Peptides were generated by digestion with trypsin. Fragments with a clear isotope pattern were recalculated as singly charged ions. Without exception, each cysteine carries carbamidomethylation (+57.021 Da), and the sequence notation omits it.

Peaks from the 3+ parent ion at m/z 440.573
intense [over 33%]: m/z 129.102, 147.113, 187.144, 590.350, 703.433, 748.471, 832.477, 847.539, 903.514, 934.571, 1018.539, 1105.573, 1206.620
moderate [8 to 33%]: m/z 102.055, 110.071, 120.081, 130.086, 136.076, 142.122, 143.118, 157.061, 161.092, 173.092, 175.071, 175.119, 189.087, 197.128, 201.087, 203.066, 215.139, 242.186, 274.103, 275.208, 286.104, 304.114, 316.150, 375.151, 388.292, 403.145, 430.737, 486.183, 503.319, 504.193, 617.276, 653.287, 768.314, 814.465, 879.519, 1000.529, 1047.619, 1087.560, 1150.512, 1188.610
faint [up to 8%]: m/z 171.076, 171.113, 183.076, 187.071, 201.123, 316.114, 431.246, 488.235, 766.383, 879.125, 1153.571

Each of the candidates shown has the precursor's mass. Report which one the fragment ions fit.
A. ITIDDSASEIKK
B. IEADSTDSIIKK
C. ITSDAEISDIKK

Answer: C
Matched b and y ions stand at 6 for A, 6 for B and 14 for C.

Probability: 0.99
Matched peaks: [(102.055, "immonium E"), (129.102, "y1-H2O+"), (130.086, "y1-NH3+"), (147.113, "y1+"), (161.092, "internal TS-CO"), (171.076, "internal TS-H2O"), (173.092, "internal AE-CO"), (175.071, "internal SD-CO"), (183.076, "internal AE-H2O"), (187.071, "internal DA"), (187.144, "a2+"), (189.087, "internal TS"), (197.128, "b2-H2O+"), (201.087, "internal AE"), (201.123, "internal IS"), (203.066, "internal SD"), (215.139, "b2+"), (242.186, "internal IK"), (274.103, "internal SDA"), (275.208, "y2+"), (286.104, "internal TSD-H2O"), (304.114, "internal TSD"), (316.114, "internal DAE"), (316.150, "internal ISD"), (375.151, "internal TSDA"), (388.292, "y3+"), (403.145, "internal SDAE"), (488.235, "b5+"), (503.319, "y4+"), (590.350, "y5+"), (617.276, "b6+"), (703.433, "y6+"), (814.465, "y7-H2O+"), (832.477, "y7+"), (903.514, "y8+"), (1000.529, "y9-H2O+"), (1018.539, "y9+"), (1087.560, "y10-H2O+"), (1105.573, "y10+"), (1188.610, "y11-H2O+"), (1206.620, "y11+")]